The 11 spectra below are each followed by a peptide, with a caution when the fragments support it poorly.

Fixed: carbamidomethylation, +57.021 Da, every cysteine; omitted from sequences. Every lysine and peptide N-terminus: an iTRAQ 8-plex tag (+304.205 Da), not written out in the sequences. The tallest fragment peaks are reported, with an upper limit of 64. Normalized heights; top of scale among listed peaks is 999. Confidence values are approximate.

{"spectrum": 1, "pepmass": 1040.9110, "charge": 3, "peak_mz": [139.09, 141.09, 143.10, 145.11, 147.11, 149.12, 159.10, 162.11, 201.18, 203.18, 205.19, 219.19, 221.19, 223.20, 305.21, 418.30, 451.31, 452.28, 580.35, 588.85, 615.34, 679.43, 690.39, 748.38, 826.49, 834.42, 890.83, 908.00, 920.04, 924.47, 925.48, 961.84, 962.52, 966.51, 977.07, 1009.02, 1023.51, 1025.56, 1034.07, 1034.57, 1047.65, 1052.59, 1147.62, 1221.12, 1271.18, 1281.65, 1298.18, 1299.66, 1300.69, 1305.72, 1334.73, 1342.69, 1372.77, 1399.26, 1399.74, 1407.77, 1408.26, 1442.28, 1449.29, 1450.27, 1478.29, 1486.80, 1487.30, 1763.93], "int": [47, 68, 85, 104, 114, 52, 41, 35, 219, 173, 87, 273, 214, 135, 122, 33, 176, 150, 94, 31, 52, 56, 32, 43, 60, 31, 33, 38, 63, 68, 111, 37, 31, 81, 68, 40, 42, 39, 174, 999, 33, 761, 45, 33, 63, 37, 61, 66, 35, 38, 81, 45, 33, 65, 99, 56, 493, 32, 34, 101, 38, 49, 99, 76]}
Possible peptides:
1) FYKEETKNDPEFVEK with an M+1 precursor	firm, 99%
Fragment annotation:
451.31 y1
452.28 b1
580.35 y2
588.85 b4^2
615.34 b2
679.43 y3
826.49 y4
908.00 y10^2
920.04 b7^2
977.07 b8^2
1025.56 b9-H2O^2
1034.57 b9^2
1047.65 b3
1052.59 y6
1147.62 b11^2
1281.65 y8
1305.72 b5
1334.73 y14^2

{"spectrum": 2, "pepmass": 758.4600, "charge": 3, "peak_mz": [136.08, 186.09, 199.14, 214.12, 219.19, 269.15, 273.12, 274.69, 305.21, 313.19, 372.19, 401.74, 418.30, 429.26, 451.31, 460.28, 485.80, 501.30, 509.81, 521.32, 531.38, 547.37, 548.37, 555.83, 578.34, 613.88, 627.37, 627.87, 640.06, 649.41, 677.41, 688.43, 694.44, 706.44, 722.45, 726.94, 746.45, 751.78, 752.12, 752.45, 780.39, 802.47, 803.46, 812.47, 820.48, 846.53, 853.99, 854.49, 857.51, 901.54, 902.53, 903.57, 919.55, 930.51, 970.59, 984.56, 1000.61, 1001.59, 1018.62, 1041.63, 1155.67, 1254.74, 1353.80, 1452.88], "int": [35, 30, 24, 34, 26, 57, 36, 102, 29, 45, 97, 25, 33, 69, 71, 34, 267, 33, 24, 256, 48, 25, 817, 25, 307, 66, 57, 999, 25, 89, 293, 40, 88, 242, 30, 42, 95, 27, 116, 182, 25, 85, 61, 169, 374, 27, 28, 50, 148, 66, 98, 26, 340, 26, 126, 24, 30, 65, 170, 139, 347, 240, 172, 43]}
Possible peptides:
1) LLYYIANVVVNGTPK with an M+1 precursor	firm, 99%
Fragment annotation:
136.08 immonium Y
186.09 internal-AN
199.14 internal-VV
214.12 internal-NV
273.12 internal-NGT
274.69 y2^2
305.21 tag ion
313.19 internal-NVV
401.74 y5-H2O^2
418.30 b1
460.28 y6^2
501.30 y7-NH3^2
509.81 y7^2
531.38 b2
548.37 y2
649.41 y3
688.43 y4-H2O
694.44 b3
706.44 y4
752.12 p-H2O^3
752.45 p-NH3^3
802.47 y5-H2O
803.46 y5-NH3
820.48 y5
857.51 b4
901.54 y6-H2O
902.53 y6-NH3
919.55 y6
970.59 b5
1000.61 y7-H2O
1001.59 y7-NH3
1018.62 y7
1041.63 b6
1155.67 b7
1254.74 b8
1353.80 b9
1452.88 b10

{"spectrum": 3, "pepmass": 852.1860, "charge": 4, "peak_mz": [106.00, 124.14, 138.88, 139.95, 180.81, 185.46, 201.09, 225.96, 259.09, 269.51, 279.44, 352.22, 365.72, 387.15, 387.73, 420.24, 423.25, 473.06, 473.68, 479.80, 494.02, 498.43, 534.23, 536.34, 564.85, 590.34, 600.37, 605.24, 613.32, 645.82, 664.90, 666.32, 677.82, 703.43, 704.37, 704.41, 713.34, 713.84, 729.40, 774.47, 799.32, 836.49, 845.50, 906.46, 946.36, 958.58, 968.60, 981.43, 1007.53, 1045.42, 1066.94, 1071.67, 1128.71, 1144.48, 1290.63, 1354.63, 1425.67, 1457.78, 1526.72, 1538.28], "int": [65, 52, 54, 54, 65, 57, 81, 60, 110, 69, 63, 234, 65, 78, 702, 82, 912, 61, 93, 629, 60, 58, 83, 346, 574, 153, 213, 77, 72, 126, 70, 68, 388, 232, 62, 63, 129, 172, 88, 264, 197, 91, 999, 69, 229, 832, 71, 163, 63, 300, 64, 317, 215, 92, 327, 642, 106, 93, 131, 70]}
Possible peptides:
1) DVAIAALLGAEEFGFATAPLVVM(ox)GCIM(diox)MR	tentative, 50%
2) DVAIAALLGAEEFGFATAPLVVM(ox)GCIMM(diox)R	tentative, 40%
Positional isomers that this scan does not fully resolve.
Fragment annotation (first sequence):
201.09 internal-AE
259.09 internal-EE
387.15 internal-GAEE
420.24 b1
473.68 y7^2
590.34 b3
645.82 y11-CH4SO^2
677.82 y11^2
703.43 b4
713.34 y12^2
774.47 b5
799.32 y6
845.50 b6
946.36 y7
958.58 b7
981.43 y8-CH4SO
1045.42 y8
1071.67 b8
1128.71 b9
1144.48 y9
1290.63 y11-CH4SO
1354.63 y11
1425.67 y12
1526.72 y13

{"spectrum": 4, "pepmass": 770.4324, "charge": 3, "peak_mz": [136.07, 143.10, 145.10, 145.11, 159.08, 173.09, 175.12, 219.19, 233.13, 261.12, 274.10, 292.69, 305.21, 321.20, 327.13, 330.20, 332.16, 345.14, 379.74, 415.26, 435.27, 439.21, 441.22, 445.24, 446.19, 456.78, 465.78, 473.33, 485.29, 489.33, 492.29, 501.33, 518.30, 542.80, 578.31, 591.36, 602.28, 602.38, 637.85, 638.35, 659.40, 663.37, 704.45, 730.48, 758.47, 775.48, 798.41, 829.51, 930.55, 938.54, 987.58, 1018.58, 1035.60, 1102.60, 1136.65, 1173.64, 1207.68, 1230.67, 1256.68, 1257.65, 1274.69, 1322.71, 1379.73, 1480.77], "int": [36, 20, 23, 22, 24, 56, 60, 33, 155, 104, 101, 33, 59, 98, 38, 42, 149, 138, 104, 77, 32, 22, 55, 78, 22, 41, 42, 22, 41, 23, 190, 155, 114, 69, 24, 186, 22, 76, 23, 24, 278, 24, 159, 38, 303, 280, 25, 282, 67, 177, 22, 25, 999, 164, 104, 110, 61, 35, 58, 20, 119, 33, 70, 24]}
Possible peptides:
1) PVTGVATGDATPYALVGFLR	firm, 99%
Fragment annotation:
136.07 immonium Y
145.10 internal-AT-CO
159.08 internal-TG
173.09 internal-AT
175.12 y1
233.13 internal-PY-CO
261.12 internal-PY
274.10 internal-TGD
305.21 tag ion
332.16 internal-PYA
345.14 internal-ATGD
379.74 y7-NH3^2
435.27 y3
445.24 internal-PYAL
473.33 a2
492.29 y4
501.33 b2
518.30 y9^2
591.36 y5
602.38 b3
659.40 b4
704.45 y6
730.48 a5
758.47 b5
775.48 y7
829.51 b6
930.55 b7
938.54 y8
987.58 b8
1018.58 y9-NH3
1035.60 y9
1102.60 b9
1136.65 y10
1173.64 b10
1207.68 y11
1256.68 b11-H2O
1274.69 b11
1322.71 y12
1379.73 y13
1480.77 y14

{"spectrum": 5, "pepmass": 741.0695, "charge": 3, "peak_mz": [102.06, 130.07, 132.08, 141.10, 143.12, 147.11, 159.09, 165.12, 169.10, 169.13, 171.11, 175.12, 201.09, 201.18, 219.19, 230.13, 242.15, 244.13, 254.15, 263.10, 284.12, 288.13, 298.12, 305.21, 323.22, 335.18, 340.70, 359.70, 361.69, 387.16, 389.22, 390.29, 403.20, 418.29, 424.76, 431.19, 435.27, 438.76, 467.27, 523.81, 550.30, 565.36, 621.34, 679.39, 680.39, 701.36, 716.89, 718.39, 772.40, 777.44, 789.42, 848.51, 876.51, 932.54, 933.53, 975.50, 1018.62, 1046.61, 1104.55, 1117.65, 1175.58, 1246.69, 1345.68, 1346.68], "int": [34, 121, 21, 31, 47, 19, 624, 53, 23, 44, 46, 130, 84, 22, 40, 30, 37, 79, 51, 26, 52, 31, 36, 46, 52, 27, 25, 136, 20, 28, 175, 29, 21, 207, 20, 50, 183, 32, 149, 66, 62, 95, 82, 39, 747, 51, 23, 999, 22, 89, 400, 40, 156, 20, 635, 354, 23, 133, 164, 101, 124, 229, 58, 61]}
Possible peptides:
1) IFDPVGLAQ(deam)WAPADFLR	firm, 99%
Fragment annotation:
141.10 internal-AP-CO
143.12 internal-GL-CO
159.09 immonium W
169.10 internal-AP
171.11 internal-GL
175.12 y1
201.09 internal-AQ(deam)
242.15 internal-GLA
254.15 internal-PVG
263.10 internal-FD
284.12 internal-PAD
359.70 y6^2
387.16 internal-AQ(deam)W
418.29 b1
431.19 internal-PADF
435.27 y3
550.30 y4
565.36 b2
621.34 y5
680.39 b3
701.36 y6-NH3
718.39 y6
772.40 y7-NH3
777.44 b4
789.42 y7
848.51 a5
876.51 b5
933.53 b6
975.50 y8
1018.62 a7
1046.61 b7
1104.55 y9
1117.65 b8
1175.58 y10
1246.69 b9
1345.68 y12
1346.68 y12 13C

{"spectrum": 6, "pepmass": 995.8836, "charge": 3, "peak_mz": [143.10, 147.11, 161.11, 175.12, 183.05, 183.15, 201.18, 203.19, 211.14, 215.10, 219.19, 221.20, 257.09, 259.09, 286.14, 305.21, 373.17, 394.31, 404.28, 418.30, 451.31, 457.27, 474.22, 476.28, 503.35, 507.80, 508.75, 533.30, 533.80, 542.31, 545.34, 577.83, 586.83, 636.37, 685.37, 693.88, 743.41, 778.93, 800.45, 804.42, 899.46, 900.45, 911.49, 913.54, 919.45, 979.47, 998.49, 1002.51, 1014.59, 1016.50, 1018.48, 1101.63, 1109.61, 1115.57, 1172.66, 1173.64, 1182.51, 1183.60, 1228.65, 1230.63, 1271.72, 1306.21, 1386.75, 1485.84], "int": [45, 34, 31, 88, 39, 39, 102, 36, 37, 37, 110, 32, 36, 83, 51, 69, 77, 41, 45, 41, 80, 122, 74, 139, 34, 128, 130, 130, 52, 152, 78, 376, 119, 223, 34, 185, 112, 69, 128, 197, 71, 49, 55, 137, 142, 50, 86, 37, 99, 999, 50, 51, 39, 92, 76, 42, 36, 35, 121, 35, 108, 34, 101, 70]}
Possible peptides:
1) GNPGGLLTSAVDVASLLVPN(deam)GSDIVSAR with an M+1 precursor	good, 90%
Fragment annotation:
175.12 y1
215.10 internal-VD
286.14 internal-AVD
305.21 tag ion
373.17 internal-SAVD
476.28 b2
508.75 y10^2
545.34 y5
800.45 b6
804.42 y8
913.54 b7
919.45 y9
998.49 y10-H2O
1014.59 b8
1016.50 y10
1101.63 b9
1115.57 y11
1172.66 b10
1228.65 y12
1271.72 b11
1386.75 b12
1485.84 b13

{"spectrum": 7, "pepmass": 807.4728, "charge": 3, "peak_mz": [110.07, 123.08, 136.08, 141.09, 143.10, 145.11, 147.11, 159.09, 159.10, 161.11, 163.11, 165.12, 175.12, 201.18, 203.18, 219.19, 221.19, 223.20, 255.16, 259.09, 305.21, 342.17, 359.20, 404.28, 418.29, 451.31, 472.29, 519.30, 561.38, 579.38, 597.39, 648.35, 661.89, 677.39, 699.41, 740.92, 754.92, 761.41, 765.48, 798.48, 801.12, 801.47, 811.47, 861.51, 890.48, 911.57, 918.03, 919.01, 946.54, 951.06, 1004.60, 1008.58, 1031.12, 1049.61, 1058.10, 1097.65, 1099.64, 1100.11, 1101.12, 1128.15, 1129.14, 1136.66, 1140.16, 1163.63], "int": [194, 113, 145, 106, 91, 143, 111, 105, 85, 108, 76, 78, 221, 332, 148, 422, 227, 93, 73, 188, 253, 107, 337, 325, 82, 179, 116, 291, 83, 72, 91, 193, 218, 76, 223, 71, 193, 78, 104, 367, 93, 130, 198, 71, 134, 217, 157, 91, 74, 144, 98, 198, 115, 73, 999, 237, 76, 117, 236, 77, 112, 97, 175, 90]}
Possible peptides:
1) VDEIEKWIVNLLPSR with an M+1 precursor	firm, 99%
Fragment annotation:
159.09 immonium W
175.12 y1
342.17 y3-NH3
359.20 y3
404.28 b1
472.29 y4
519.30 b2
648.35 b3
661.89 b6^2
699.41 y6
754.92 b7^2
765.48 y10^2
798.48 y7
801.47 p-NH3^3
811.47 b8^2
861.51 internal-IEKW
890.48 b5
911.57 y8
918.03 b10^2
951.06 y13^2
1008.58 y14^2
1031.12 b12^2
1097.65 y9

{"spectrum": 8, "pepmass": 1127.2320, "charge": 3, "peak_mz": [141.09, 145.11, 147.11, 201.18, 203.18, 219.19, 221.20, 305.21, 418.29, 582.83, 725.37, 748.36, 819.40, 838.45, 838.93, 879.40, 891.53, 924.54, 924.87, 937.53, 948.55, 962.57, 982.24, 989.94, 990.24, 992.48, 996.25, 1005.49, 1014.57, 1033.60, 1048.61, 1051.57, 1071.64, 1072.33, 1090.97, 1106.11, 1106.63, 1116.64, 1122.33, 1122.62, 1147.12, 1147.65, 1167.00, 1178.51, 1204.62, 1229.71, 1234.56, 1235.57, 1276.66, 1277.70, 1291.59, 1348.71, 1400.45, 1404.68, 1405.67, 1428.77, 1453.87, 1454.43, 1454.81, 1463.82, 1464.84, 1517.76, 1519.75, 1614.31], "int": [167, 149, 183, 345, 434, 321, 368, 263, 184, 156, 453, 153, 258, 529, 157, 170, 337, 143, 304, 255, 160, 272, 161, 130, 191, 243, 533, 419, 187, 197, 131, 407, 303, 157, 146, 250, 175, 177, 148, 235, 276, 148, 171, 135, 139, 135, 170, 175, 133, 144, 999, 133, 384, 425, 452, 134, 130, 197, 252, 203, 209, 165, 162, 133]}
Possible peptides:
1) IVCTIGPACWN(deam)VDQLEILIESGM(ox)NVAR	tentative, 45%
2) IVCTIGPACWNVDQLEILIESGM(ox)NVAR with an M+1 precursor	speculative, 20%
3) IVCTIGPACWNVDQ(deam)LEILIESGM(ox)NVAR	speculative, 10%
Deamidation and a 13C precursor both add about 1 Da.
Fragment annotation (first sequence):
418.29 b1
879.40 y8
891.53 b5
948.55 b6
992.48 y9
1116.64 b8
1276.66 b9

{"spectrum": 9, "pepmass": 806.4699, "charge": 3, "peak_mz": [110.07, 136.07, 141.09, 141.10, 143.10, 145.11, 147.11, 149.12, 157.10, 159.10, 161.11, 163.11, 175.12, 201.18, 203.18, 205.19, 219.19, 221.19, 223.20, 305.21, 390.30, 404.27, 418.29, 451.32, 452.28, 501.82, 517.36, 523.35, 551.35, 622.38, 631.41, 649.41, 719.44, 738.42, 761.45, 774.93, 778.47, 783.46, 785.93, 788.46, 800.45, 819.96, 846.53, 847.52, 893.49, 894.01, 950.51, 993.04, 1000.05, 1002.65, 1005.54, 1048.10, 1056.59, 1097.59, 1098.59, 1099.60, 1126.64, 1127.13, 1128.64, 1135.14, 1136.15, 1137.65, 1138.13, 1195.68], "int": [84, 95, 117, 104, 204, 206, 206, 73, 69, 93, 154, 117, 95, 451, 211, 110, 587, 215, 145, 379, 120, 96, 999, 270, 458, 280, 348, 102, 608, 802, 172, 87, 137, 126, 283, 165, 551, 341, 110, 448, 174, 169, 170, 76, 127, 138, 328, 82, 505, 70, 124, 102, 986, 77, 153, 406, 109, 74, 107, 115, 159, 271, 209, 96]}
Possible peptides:
1) LVNFYATVSDRPGGIAK with an M+1 precursor	firm, 99%
Fragment annotation:
136.07 immonium Y
305.21 tag ion
390.30 a1
418.29 b1
451.32 y1
501.82 y7^2
517.36 b2
631.41 b3
738.42 y12^2
761.45 b4-NH3
778.47 b4
785.93 b11^2
800.45 p-NH3^3
819.96 y13^2
846.53 y6
893.49 y14^2
950.51 y15^2
1000.05 y16^2
1002.65 y7
1195.68 b8-NH3

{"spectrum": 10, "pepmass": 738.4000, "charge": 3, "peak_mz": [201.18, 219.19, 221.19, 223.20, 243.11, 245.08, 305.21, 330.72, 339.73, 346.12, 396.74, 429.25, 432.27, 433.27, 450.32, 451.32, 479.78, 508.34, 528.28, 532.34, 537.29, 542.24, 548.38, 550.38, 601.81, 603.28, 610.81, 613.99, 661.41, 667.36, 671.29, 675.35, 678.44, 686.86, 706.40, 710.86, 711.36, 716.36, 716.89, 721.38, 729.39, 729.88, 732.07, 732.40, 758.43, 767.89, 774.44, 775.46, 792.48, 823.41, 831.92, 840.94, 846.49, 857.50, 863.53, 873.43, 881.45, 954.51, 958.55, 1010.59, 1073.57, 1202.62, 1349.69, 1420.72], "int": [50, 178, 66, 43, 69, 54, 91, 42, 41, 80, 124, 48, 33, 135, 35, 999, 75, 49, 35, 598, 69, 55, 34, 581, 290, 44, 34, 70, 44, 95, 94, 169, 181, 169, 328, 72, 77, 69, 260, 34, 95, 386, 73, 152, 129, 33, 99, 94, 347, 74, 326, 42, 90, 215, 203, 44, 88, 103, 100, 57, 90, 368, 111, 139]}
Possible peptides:
1) QVPEVTDEFANQVK with an M+1 precursor	firm, 99%
Fragment annotation:
243.11 internal-NQ
245.08 internal-DE
305.21 tag ion
339.73 y3^2
346.12 internal-TDE
396.74 y4^2
432.27 y5^2
433.27 b1
451.32 y1
532.34 b2
542.24 internal-PEVTD
550.38 y2
661.41 y3-NH3
671.29 internal-PEVTDE
678.44 y3
732.07 p-H2O^3
732.40 p-NH3^3
758.43 b4
775.46 y4-NH3
792.48 y4
840.94 y12^2
846.49 y5-NH3
857.50 b5
863.53 y5
958.55 b6
1010.59 y6
1073.57 b7
1202.62 b8
1349.69 b9
1420.72 b10

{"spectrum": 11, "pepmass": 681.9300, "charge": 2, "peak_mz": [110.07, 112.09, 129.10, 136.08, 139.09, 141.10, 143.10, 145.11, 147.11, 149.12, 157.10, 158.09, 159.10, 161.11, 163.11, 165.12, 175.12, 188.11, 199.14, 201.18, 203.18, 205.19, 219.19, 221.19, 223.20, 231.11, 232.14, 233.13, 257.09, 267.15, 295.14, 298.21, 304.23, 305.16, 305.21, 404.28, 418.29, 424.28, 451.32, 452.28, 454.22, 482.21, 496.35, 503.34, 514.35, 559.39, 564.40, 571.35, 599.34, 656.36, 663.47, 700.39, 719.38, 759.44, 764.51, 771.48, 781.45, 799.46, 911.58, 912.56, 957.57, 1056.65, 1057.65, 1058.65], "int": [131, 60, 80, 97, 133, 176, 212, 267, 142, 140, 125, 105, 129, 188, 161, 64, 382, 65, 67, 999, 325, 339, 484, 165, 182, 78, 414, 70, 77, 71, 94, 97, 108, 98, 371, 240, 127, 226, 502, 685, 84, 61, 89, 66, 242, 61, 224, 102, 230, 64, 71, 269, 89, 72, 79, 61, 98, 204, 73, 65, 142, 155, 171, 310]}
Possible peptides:
1) VVVVLISDGR with an M+2 precursor	fair, 65%
Fragment annotation:
112.09 immonium R-NH3
158.09 y1-NH3
175.12 y1
232.14 y2
404.28 b1
503.34 b2
759.44 y7
957.57 y9

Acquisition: Organism(s): Phaeodactylum tricornutum. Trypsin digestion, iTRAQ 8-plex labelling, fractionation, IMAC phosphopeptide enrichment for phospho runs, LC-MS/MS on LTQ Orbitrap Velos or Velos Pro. The proteins had been digested by trypsin. The mass spectrometer was LTQ Orbitrap Velos.